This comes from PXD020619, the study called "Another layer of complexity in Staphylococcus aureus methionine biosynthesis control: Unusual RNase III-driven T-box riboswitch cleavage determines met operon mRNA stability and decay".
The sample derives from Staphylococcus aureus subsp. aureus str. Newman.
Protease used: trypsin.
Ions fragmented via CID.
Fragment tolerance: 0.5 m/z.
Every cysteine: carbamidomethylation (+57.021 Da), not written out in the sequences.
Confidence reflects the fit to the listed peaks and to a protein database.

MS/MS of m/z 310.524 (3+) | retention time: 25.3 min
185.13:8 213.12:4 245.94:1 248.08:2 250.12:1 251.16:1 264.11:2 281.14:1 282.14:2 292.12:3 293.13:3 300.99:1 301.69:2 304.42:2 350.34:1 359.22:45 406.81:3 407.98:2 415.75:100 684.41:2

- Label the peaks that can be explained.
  {"415.75": "y7++", "359.22": "y6++ or y3-H2O+", "185.13": "a2+ or b3++", "213.12": "b2+", "406.81": "y7-H2O++"}

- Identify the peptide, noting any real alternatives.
  VLRPSMVK
Estimated probability: 0.99

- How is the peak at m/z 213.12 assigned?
  m/z 213.12 represents b2+, namely the first 2 residues (VL), charge 1+.

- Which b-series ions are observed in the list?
  b2.

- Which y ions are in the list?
  y7.